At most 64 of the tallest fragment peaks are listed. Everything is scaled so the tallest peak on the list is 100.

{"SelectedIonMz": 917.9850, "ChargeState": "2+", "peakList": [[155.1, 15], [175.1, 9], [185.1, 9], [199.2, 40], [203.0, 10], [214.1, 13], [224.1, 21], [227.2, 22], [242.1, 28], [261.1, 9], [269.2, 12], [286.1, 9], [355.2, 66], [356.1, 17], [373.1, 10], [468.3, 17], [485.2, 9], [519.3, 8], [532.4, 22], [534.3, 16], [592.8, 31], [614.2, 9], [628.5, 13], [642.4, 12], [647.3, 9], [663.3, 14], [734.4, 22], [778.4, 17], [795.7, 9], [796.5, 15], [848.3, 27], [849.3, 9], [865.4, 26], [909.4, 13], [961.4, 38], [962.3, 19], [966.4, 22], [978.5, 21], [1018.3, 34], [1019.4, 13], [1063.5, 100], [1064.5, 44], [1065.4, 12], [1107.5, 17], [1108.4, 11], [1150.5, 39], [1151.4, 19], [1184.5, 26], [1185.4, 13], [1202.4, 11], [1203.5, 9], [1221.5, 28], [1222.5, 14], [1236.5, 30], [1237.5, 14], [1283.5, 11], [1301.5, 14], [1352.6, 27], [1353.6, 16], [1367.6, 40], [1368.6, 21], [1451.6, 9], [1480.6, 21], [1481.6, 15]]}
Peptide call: LIQLMEEIMAEK(+8.01)ENK(+8.01) - 0.99
Mods: a heavy SILAC label on K12 and a heavy SILAC label on K15; Theoretical neutral mass: 1833.9551 Da; Precursor error: +0.2 ppm; Matched intensity: 36%; Protein: Probable ATP-dependent RNA helicase DDX17 (DDX17, Q92841); Position in protein: 406-420; Protein's organism: Homo sapiens; Residues the ladder does not order: K12-E13
Annotated peaks: 155.1 y(1); 269.2 y(2); 534.3 y(4); 663.3 y(5); 734.4 y(6); 865.4 y(7); 978.5 y(8); 1107.5 y(9); 1236.5 y(10); 1367.6 y(11); 1480.6 y(12); 227.2 b(2); 355.2 b(3); 468.3 b(4); 1301.5 b(11); 199.2 a(2); 356.1 b(3) iso1; 1108.4 y(9) iso1; 1237.5 y(10) iso1; 1368.6 y(11) iso1; 1481.6 y(12) iso1

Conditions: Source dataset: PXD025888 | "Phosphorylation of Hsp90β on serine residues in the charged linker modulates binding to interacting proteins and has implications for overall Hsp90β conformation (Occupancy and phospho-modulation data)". The sample is from Homo sapiens. The instrument in this experiment was Orbitrap Fusion. The fragment scans are low resolution (about ±0.5 m/z).